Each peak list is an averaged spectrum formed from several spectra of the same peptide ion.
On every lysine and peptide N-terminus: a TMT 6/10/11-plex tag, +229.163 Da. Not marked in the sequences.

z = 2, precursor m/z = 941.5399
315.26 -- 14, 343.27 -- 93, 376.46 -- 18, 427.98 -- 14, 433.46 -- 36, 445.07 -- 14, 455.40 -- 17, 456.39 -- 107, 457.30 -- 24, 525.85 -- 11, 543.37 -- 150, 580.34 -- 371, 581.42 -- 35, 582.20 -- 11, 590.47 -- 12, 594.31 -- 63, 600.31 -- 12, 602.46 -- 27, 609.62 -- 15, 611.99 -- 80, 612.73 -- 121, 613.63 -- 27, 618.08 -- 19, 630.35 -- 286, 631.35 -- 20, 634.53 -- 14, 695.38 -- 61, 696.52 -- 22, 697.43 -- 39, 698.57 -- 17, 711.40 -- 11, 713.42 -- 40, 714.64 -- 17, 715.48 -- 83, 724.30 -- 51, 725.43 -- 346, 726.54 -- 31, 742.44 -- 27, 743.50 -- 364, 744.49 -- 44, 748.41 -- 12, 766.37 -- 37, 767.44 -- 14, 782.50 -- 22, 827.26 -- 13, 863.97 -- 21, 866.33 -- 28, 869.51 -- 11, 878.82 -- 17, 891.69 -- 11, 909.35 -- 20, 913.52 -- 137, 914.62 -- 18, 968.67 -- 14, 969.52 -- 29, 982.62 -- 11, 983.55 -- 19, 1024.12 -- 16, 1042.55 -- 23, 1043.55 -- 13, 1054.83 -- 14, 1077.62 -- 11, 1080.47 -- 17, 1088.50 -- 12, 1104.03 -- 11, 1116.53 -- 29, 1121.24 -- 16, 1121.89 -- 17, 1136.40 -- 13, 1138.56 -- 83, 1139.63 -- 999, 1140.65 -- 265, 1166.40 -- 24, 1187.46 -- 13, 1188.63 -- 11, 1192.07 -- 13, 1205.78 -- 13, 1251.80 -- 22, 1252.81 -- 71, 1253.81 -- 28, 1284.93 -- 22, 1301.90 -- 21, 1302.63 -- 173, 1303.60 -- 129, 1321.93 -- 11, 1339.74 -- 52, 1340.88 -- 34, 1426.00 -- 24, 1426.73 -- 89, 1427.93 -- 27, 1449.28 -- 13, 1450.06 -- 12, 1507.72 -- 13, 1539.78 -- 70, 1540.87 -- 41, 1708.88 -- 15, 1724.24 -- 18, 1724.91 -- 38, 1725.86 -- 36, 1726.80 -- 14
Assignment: LLSSIPEFADFGK
Certainty: 99%
Modified residues: only the fixed ones
Calculated monoisotopic mass: 1881.0653 Da
Matched intensity: 75%
Bonds covered: 11 of 12
Peak assignments: 343.27 b_1; 433.46 y_2; 456.39 b_2; 543.37 b_3; 580.34 y_3; 581.42 y_3 isotope; 602.46 a_4; 630.35 b_4; 631.35 b_4 isotope; 695.38 y_4; 696.52 y_4 isotope; 715.48 a_5; 725.43 b_5-18; 726.54 b_5-18 isotope; 743.50 b_5; 744.49 b_5 isotope; 766.37 y_5; 767.44 y_5 isotope; 913.52 y_6; 914.62 y_6 isotope; 969.52 b_7; 1042.55 y_7; 1043.55 y_7 isotope; 1116.53 b_8; 1139.63 y_8; 1140.65 y_8 isotope; 1252.81 y_9; 1253.81 y_9 isotope; 1302.63 b_10; 1303.60 b_10 isotope; 1339.74 y_10; 1340.88 y_10 isotope; 1426.73 y_11; 1539.78 y_12; 1540.87 y_12 isotope

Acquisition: Sampled organism(s): Zea mays. MS/MS fragmentation: CID. Fragments were measured at unit resolution, so match them within 0.5 m/z.